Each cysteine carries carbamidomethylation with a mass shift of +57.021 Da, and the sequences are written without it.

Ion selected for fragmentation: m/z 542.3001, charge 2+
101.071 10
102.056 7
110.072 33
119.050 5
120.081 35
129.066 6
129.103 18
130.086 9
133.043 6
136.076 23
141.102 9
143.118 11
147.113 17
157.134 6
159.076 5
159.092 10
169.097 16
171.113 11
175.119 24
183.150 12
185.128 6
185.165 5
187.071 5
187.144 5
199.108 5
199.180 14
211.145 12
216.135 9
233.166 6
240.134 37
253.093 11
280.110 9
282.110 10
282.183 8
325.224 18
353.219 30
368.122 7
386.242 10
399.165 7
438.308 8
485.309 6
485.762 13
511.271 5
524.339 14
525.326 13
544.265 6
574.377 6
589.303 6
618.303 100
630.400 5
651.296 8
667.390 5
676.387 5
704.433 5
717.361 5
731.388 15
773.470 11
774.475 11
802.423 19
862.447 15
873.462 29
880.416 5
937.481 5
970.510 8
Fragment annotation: 175.119 y1, 618.303 y5, 731.388 y6, 802.423 y7, 873.462 y8, 970.510 y9, 485.762 y9^2, 211.145 b2, 282.183 b3, 353.219 b4, 183.150 a2, 325.224 a4, 240.134 internal PAA, 133.043 immonium C(cam)
Best match: LPAALPVSCR - high
Mods: only the fixed ones; Calculated monoisotopic mass: 1082.5907 Da; Mass error: -4.6 ppm; Explained intensity: 40%; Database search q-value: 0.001; Source protein: Chromosome 5 open reading frame 34 (C5orf34, A0A8V0YQS1); Location: 300-309; Species: Gallus gallus; Neutral mass: 1082.586 Da

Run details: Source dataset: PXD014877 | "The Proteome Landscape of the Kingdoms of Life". The sample: organism: Gallus gallus; fraction: high-pH fraction 7. The protease used was trypsin. Which instrument and fragmentation? Q Exactive and HCD.